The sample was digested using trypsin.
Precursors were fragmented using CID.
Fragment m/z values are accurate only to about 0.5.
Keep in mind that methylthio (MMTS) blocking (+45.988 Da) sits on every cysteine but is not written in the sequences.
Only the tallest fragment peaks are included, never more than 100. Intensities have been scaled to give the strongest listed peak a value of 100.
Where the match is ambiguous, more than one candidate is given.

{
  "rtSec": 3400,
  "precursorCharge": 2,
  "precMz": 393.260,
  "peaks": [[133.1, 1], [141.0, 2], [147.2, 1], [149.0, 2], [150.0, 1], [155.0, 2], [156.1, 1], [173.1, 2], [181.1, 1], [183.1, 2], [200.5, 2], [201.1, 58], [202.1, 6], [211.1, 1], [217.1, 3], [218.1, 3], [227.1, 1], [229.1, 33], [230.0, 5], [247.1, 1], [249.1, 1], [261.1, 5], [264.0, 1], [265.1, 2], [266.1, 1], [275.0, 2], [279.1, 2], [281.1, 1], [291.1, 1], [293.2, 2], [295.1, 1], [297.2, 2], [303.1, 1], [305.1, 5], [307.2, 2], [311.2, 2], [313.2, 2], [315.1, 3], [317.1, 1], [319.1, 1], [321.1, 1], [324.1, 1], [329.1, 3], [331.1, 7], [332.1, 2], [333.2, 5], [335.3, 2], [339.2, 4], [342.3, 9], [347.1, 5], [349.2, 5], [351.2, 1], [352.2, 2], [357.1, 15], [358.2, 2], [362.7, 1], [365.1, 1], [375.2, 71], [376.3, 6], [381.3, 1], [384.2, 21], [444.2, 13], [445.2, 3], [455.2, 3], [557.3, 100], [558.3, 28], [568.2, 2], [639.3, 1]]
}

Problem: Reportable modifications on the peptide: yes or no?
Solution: No modifications to list.

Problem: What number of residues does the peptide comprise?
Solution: It contains 7 residues.

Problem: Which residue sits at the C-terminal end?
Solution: Lysine, symbol K.

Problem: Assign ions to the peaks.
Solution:
| m/z | ion |
|---|---|
| 201.1 | a2 |
| 218.1 | y2 |
| 229.1 | b2 |
| 313.2 | y3-H2O |
| 331.1 | y3 |
| 342.3 | b3 |
| 384.2 | parent-H2O²⁺ |
| 444.2 | y4 |
| 445.2 | y4 iso1 |
| 455.2 | b4 |
| 557.3 | y5 |
| 558.3 | y5 iso1 |

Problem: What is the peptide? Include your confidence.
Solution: DILILAK [probable] / IDLILAK [unlikely]
More than one peptide fits the precursor and some of the fragments.

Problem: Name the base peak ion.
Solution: The peak at m/z 557.3 belongs to y5, i.e. the last 5 residues (LILAK), charge 1+.